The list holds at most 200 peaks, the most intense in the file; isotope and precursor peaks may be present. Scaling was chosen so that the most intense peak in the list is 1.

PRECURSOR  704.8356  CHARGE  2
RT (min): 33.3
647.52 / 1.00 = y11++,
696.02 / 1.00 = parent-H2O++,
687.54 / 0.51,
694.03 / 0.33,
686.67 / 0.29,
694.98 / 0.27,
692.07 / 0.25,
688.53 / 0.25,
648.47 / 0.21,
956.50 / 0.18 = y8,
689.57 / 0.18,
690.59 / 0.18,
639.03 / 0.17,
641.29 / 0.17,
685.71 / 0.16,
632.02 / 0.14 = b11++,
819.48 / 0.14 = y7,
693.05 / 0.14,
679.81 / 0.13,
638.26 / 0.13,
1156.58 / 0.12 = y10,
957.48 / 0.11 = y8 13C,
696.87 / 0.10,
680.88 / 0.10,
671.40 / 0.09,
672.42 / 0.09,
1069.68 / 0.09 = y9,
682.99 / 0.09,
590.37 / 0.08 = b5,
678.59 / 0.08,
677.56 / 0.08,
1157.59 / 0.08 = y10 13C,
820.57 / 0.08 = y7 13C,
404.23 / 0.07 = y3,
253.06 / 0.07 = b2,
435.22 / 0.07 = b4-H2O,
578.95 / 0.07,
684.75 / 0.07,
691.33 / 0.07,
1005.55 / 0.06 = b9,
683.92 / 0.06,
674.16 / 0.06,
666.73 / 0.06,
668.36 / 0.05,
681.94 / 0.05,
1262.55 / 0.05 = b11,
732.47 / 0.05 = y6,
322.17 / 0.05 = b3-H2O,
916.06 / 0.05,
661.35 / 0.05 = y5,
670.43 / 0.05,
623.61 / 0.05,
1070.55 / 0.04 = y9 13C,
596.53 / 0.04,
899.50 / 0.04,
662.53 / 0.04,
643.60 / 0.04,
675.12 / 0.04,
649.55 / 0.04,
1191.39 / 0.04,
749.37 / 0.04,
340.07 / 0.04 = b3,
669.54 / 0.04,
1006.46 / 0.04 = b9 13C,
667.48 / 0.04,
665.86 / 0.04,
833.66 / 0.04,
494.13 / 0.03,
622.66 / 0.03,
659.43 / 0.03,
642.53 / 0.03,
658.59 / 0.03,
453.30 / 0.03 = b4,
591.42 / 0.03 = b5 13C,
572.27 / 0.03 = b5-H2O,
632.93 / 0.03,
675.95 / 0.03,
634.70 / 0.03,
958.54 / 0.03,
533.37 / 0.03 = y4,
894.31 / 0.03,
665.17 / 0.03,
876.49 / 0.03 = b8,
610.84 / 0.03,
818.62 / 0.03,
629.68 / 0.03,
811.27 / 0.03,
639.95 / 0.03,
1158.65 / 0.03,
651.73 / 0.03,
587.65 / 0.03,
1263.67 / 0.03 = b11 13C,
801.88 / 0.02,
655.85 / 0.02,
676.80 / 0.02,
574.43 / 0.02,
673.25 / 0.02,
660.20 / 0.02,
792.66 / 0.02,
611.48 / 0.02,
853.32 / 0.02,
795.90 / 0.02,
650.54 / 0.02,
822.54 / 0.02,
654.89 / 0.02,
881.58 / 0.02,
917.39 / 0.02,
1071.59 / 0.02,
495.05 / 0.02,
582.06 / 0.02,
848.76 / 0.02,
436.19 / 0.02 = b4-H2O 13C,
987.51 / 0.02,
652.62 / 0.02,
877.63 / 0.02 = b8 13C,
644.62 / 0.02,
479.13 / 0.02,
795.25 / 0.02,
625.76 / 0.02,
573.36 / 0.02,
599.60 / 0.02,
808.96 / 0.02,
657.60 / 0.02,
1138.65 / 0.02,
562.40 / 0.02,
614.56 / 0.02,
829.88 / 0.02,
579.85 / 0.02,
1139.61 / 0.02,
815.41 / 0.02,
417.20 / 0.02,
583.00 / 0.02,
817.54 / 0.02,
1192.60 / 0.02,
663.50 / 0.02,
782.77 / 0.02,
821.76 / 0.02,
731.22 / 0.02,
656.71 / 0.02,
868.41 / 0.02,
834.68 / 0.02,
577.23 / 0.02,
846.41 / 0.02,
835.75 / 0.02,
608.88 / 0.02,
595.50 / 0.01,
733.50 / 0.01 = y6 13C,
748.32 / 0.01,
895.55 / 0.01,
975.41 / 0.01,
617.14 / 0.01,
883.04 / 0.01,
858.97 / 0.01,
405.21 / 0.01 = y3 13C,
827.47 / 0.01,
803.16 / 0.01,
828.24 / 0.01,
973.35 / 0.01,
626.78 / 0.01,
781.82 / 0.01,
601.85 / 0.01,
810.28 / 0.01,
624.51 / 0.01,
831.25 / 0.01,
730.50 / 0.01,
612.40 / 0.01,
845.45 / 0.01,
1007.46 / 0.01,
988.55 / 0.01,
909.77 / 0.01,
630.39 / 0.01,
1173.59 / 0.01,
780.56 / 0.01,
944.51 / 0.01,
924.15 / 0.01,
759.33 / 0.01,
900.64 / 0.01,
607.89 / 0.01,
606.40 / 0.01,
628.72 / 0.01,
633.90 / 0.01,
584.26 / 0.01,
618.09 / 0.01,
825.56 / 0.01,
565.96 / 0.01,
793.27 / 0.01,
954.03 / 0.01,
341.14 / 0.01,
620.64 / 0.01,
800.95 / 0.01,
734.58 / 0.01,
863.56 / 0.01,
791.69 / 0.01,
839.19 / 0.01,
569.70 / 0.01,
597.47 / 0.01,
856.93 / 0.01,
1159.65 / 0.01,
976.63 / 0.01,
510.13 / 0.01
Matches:
* DHSLHSAQEWAK 99%
Molecular formula: C61H89N19O20
Monoisotopic mass: 1407.6531 Da
Mass error: +2.5 ppm
Intensity explained: 35%
Bond coverage: 10 of 11
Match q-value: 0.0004
From protein: S-ribosylhomocysteine lyase (luxS, P65332)
Organism: Streptococcus agalactiae
Precursor neutral mass: 1407.657 Da
Residues the ladder does not order: W10-A11

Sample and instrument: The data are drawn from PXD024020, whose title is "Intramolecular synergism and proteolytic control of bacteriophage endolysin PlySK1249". The study covers Streptococcus agalactiae FSL S3-026 and Streptococcus dysgalactiae subsp. equisimilis SK1249. Proteolysis: trypsin. Low-resolution MS/MS; allow 0.5 m/z on fragment masses.